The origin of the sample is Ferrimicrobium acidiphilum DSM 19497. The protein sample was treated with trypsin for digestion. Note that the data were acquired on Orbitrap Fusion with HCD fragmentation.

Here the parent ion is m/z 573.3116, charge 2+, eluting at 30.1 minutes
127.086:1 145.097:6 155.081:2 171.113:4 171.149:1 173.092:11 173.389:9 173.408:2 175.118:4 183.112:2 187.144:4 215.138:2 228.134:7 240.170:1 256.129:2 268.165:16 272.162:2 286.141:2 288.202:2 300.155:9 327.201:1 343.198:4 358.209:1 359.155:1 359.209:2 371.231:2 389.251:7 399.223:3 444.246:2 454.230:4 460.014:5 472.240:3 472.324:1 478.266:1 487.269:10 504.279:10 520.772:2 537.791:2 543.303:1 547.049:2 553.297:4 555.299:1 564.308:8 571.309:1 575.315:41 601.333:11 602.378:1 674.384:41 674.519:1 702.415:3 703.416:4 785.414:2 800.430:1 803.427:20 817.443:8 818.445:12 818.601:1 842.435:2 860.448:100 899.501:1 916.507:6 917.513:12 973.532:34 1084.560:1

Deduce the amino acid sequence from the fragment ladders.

For the precursor at m/z 573.3116 in charge state 2+, the neutral mass is 1144.609 Da.

From a start of water plus a proton (19.018), the y ions read from the C-terminal end:
y1 175.118: +156.100 = R
y2 288.202: +113.084 = L/I
y3 389.251: +101.049 = T
y4 504.279: +115.028 = D
y5 575.315: +71.036 = A
y6 674.384: +99.069 = V
y7 803.427: +129.043 = E
y8 860.448: +57.021 = G
y9 973.532: +113.084 = L/I
From the last y ion to the whole peptide (MH+): 172.08 = maybe A + T; order not shown

b ladder as read from the N-terminus, with a proton (1.007) as the base:
b2 173.092: +172.085 = maybe A + T; order not shown
b4 343.198: +170.106 = maybe A + V, or G + L/I; order not shown
b5 472.240: +129.042 = E
b6 571.309: +99.069 = V

These steps get as far as [172.085 Da]LGEVADTLR, leaving the gaps open. Each L may be isoleucine.

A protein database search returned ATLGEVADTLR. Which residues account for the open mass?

172.085 = AT (calculated 172.085)
Peptide mass: 1144.609 Da (calculated).

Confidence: 0.99
Peaks accounted for: 175.118 y1 +R, 288.202 y2 +L, 389.251 y3 +T, 504.279 y4 +D, 575.315 y5 +A, 674.384 y6 +V, 803.427 y7 +E, 860.448 y8 +G, 973.532 y9 +L, 487.269 y9(2+), 537.791 y10(2+) +T, 173.092 b2 +AT, 343.198 b4 +LG, 472.240 b5 +E, 571.309 b6 +V, 785.414 y7-H2O, 842.435 y8-H2O, 478.266 y9-H2O(2+), 155.081 b2-H2O, 268.165 b3-H2O, 454.230 b5-H2O, 553.297 b6-H2O, 145.097 a2, 444.246 a5, 564.308 precursor-H2O(2+), 171.113 int LG, 187.144 int TL-CO, 215.138 int TL, 272.162 int TLG, 286.141 int GEV, 300.155 int LGE, 399.223 int LGEV